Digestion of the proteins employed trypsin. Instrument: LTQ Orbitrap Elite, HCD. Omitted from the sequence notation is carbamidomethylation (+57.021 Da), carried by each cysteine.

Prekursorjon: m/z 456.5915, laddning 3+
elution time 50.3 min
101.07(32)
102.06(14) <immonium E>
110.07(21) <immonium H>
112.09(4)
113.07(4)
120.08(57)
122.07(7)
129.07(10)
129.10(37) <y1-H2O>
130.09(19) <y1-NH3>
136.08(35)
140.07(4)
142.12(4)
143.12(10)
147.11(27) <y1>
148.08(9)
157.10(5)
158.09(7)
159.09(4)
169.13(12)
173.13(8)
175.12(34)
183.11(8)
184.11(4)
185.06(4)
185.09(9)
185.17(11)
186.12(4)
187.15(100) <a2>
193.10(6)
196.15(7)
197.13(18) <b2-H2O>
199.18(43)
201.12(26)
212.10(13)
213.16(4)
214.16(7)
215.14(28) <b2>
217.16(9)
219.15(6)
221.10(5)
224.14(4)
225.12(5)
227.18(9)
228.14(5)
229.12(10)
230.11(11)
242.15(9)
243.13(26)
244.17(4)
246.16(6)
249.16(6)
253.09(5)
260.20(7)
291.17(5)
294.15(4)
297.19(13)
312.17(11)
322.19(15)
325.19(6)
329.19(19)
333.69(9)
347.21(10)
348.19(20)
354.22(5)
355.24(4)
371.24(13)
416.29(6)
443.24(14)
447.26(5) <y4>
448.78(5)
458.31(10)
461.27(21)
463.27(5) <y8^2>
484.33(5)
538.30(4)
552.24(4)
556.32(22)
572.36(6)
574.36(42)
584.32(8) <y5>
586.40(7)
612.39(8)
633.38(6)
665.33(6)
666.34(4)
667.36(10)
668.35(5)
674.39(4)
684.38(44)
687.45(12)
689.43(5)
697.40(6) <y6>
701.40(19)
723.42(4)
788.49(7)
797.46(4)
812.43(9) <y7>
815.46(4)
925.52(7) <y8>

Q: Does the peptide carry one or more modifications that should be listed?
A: Nope.

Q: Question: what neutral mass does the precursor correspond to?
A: Taking the proton mass 1.00728 off the m/z and then multiplying by 3 gives 1366.753 Da.

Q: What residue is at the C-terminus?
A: K, lysine.

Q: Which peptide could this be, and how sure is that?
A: TLEVLDIHDGKK [very strong]
Looks chimeric with: LIQLNPGR, charge 2, m/z 455.78; its peaks: y1 175.12, b2 227.18, y3 329.19, b3 355.24, y4 443.24, y5 556.32, y6 684.38, y7 797.46